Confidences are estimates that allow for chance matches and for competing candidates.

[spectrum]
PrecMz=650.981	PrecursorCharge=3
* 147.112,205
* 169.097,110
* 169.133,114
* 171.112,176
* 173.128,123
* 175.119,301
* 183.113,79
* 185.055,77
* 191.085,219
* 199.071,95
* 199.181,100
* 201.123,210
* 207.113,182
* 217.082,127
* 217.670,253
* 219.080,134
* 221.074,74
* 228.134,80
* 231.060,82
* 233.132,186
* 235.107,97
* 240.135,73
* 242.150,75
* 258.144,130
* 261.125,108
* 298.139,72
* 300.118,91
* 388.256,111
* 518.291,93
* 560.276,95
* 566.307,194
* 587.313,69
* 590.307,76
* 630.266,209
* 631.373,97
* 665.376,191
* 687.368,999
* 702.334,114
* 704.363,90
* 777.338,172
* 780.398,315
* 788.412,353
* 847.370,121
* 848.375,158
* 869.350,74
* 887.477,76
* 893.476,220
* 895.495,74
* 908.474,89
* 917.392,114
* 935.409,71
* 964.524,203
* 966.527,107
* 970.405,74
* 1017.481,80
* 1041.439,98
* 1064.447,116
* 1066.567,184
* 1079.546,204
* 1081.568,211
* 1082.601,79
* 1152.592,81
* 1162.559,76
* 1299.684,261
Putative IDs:
1) DGDKDVFASEVTPSDLQK (99%)
Mods: none | Chemical formula: C83H131N21O33 | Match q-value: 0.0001 | Organism: Homo sapiens | Order taken from the database: D1-V6, S14-D15, L16-Q17
Assigned peaks:
- y1, 147.112
- y3, 388.256
- y5, 590.307
- y6, 687.368
- y7, 788.412
- y8, 887.477
- b6, 630.266
- b7, 777.338
- b8, 848.375
- b9, 935.409
- b10, 1064.447
- y2-NH3, 258.144
- b9-H2O, 917.392
- int. PSD, 300.118

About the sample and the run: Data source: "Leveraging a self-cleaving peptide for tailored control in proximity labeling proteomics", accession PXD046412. This one is from Homo sapiens. The sample: material: cells; extract: streptavidin pull-down of biotinylated proteins. The digestion used trypsin. MS used: Q Exactive HF. Charge deconvolution was applied to those fragments whose charge was readable.